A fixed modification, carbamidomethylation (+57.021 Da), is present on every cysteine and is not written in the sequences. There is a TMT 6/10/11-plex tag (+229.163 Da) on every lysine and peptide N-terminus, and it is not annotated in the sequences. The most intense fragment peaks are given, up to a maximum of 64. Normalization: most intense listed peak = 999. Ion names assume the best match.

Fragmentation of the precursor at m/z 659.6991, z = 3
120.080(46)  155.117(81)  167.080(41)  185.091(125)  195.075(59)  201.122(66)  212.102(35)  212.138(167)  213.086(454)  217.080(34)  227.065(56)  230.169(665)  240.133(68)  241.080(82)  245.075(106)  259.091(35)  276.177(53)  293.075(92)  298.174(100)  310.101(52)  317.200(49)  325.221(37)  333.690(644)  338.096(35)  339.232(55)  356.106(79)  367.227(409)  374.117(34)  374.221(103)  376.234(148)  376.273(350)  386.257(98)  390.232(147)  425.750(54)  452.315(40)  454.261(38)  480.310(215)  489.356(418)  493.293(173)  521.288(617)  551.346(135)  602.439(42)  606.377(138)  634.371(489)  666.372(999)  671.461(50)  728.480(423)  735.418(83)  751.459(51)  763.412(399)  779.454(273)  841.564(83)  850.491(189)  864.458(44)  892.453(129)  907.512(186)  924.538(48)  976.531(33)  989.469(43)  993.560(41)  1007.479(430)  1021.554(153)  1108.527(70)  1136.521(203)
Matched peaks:
- y1, 376.27
- y2, 489.36
- y3, 602.44
- y4, 671.46
- y5, 728.48
- y6, 841.56
- b1, 317.20
- b2, 374.22
- b3, 521.29
- b4, 634.37
- b5, 763.41
- b6, 892.45
- b7, 1007.48
- b8, 1136.52
- b7-H2O, 989.47
- a3, 493.29
- a4, 606.38
- a5, 735.42
- a6, 864.46
- a8, 1108.53
- internal LGS(-18.01), 240.13
- internal EED-H2O, 356.11
- internal EED, 374.12
- F immonium, 120.08
- cleaved tag, 230.17
Interpretation: SGFIEEDELGS(-18.01)ILK
Conf.: highly likely
Calculated monoisotopic mass: 1976.0872 Da; Mass error: -5.9 ppm; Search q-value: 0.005; Measured neutral mass: 1976.075 Da

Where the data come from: The proteins underwent trypsin digestion. For these spectra the fragmentation method was HCD.